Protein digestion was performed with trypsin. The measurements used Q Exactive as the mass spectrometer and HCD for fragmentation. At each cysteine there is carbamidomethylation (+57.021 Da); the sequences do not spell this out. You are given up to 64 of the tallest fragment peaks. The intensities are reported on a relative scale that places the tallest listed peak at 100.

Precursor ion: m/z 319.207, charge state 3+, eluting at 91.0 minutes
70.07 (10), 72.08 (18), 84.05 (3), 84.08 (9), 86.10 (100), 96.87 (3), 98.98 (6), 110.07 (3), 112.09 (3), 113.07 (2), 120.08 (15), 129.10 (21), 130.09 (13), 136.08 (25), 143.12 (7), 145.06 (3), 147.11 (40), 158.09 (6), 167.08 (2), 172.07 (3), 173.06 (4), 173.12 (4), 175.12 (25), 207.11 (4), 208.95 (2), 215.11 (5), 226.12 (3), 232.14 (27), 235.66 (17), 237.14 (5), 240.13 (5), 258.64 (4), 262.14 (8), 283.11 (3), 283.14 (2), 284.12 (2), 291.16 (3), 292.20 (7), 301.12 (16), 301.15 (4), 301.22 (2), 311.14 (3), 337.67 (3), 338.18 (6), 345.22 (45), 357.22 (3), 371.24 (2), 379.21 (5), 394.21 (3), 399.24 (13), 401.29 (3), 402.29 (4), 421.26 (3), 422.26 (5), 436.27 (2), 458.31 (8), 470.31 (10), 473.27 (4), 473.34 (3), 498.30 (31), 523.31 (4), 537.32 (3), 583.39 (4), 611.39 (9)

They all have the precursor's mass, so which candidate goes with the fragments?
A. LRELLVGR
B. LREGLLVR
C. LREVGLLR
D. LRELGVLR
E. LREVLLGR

The answer is E. Matched b and y ions by option: 3 for A, 2 for B, 5 for C, 2 for D and 8 for E.

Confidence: almost certain
Labelled peaks:
72.08 imm(V)
84.05 imm(E-H2O)
86.10 imm(L/I)
112.09 imm(R-NH3)
158.09 y1-NH3
173.12 y3++
175.12 y1
215.11 y2-NH3
232.14 y2
345.22 y3
371.24 a3
399.24 b3
458.31 y4
470.31 a4
498.30 b4
583.39 a5
611.39 b5